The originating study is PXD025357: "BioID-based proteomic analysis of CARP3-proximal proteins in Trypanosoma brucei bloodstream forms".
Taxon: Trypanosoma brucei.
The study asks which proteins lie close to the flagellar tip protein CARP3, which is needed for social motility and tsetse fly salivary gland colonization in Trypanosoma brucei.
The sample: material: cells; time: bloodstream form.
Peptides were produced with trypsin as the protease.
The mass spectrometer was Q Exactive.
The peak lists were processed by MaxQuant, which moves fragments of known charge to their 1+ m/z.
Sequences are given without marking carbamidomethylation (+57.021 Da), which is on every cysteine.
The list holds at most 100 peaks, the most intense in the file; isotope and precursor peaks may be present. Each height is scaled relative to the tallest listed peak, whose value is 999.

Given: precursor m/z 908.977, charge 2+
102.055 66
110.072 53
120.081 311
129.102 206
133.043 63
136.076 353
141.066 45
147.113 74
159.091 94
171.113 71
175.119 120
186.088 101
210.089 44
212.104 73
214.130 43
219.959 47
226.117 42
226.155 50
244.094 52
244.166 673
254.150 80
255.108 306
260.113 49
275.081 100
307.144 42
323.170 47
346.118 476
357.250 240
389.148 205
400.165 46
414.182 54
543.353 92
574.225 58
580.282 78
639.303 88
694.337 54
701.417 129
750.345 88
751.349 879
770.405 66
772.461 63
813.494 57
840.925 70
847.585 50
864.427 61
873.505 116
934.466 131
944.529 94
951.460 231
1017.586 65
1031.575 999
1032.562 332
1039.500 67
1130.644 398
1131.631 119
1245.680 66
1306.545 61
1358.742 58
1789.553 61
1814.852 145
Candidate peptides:
#1 ANCLDLVSATAGTSVLPK, probability 0.99
Elemental formula: C77H133N21O27S
Explained intensity: 44%
Cleavages seen: 13 of 17
Protein: Uncharacterized protein (Tb11.02.0980, Q386G2)
Residues: 183-200
Precursor neutral mass: 1815.939 Da
Stretches of unproven order: A1-N2, S8-A9, G12-T13, S14-V15
What each peak is: 147.113: y1, 244.166: y2, 357.250: y3, 543.353: y5, 701.417: y7, 772.461: y8, 873.505: y9, 1031.575: y11, 1130.644: y12, 1358.742: y14, 186.088: b2, 346.118: b3, 574.225: b5, 129.102: y1-H2O, 226.155: y2-H2O, 389.148: CLD internal, 133.043: imm(C(cam))